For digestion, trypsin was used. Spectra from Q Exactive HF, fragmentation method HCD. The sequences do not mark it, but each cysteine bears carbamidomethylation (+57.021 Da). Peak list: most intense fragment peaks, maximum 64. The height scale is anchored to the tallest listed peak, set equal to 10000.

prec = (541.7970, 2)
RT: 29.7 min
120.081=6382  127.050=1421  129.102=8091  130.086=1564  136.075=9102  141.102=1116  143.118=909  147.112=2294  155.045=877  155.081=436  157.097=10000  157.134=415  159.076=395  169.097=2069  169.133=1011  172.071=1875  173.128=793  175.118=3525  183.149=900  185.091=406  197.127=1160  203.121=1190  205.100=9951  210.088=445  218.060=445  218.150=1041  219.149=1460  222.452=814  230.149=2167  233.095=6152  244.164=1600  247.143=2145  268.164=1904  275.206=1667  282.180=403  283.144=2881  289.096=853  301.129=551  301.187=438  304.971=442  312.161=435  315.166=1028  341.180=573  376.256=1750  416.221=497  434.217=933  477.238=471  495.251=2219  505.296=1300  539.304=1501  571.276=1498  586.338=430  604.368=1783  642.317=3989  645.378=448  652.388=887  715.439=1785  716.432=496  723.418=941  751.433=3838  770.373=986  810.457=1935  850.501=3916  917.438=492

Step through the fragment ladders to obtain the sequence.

With m/z 541.7970 and charge 2+, the precursor has a neutral mass of 1081.579 Da.

Stepping through the y ions from the C-terminus, beginning from water plus a proton (19.018):
y1 147.112: +128.094 = K
y2 275.206: +128.094 = K
y3 376.256: +101.050 = T
y4 505.296: +129.040 = E
y5 604.368: +99.072 = V
y6 751.433: +147.065 = F
y7 850.501: +99.068 = V
From the final y ion to the whole peptide (MH+): 232.09 = tentatively M + T, order unknown

Putting the steps together: <232.09>VFVETKK. This is not a full sequence.

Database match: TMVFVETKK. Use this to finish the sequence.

232.09 Da is TM, whose residues add up to 232.088.
Whole peptide: calculated 1081.584 Da, measured 1081.579.

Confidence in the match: secure, 99%
Fragment assignments:
120.081	immonium F
129.102	y(1)-H2O+
130.086	y(1)-NH3+
147.112	y(1)+
205.100	a(2)+
233.095	b(2)+
275.206	y(2)+
376.256	y(3)+
505.296	y(4)+
604.368	y(5)+
751.433	y(6)+
850.501	y(7)+